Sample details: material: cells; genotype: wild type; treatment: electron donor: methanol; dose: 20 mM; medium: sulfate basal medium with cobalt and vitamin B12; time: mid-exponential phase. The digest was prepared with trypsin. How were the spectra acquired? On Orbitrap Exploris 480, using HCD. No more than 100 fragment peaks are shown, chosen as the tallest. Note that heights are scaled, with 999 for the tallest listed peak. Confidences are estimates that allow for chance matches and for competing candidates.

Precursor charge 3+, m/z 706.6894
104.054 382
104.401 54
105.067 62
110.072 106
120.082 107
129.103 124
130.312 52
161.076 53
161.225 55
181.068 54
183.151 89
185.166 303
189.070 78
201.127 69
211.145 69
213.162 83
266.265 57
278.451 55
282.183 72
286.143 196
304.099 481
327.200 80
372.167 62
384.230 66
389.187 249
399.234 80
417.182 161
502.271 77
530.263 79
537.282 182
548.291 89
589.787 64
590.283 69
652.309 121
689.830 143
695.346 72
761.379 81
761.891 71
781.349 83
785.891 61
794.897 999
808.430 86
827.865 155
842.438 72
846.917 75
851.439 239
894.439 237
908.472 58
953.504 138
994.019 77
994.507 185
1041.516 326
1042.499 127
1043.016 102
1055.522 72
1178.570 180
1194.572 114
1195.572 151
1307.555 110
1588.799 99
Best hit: MGDILPLAEHFLEDFSQR
Reliability: almost certain
Monoisotopic mass: 2117.0252 Da | Bonds covered: 12 of 17 | Source protein: Fis family transcriptional regulator (C3Y92_12350, A0A4P6HPF9) | Location: 391-408 | Stretches of unproven order: P6-L7, A8-E9, F15-R18
Marked peaks: 104.054 -> immonium M | 110.072 -> immonium H | 120.082 -> immonium F | 161.076 -> a2 | 183.151 -> int LP-CO | 189.070 -> b2 | 211.145 -> int LP | 282.183 -> int PLA | 286.143 -> int GDI | 304.099 -> b3 | 389.187 -> a4 | 417.182 -> b4 | 502.271 -> a5 | 530.263 -> b5 | 537.282 -> y4 | 548.291 -> int PLAEH | 589.787 -> y9 2+ | 590.283 -> y9 2+ 13C | 652.309 -> y5 | 689.830 -> y11 2+ | 781.349 -> y6 | 785.891 -> y13-H2O 2+ | 794.897 -> y13 2+ | 842.438 -> y14-H2O 2+ | 851.439 -> y14 2+ | 894.439 -> y7 | 994.019 -> y17 2+ | 1041.516 -> y8 | 1178.570 -> y9 | 1588.799 -> y13